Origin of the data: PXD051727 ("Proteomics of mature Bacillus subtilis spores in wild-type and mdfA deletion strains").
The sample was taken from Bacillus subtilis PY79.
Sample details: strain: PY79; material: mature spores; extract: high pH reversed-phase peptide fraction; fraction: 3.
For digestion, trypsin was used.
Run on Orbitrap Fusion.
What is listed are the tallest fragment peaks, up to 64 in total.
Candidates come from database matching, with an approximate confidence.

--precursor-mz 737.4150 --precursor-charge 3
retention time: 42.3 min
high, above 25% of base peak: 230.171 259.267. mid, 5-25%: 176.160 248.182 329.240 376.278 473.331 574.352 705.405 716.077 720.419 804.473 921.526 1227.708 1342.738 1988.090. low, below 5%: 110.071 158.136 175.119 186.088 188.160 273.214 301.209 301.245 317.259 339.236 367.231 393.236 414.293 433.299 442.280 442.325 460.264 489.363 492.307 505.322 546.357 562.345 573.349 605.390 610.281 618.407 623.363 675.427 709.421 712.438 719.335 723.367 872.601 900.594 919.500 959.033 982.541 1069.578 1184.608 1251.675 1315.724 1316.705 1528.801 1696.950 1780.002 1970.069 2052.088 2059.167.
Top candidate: [TMT6plex]-HM[Oxidation]GTDYK[TMT6plex]VEIEGK[TMT6plex]
Posterior probability: 90%
PTMs: a TMT 6/10/11-plex tag on the N-terminus, oxidation on M2, a TMT 6/10/11-plex tag on K7 and a TMT 6/10/11-plex tag on K13; Formula: C89[13C]12H163N20[15N]3O29S; Calculated monoisotopic mass: 2209.2021 Da; Mass error: +9.5 ppm; Matched intensity: 23%; Cleavages seen: 8 of 12; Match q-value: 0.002; Species: Bacillus subtilis; Measured neutral mass: 2209.223 Da; Order not shown by the fragments: G3-D5, Y6-V8
Identified fragments: 110.07 -> imm(H), 230.17 -> cleaved tag, 339.24 -> a1, 367.23 -> b1, 376.28 -> y1, 433.30 -> y2, 562.35 -> y3, 675.43 -> y4, 712.44 -> y8(2+), 716.08 -> precursor-64(3+), 723.37 -> b5-64, 804.47 -> y5, 1696.95 -> y11, 1780.00 -> y12-64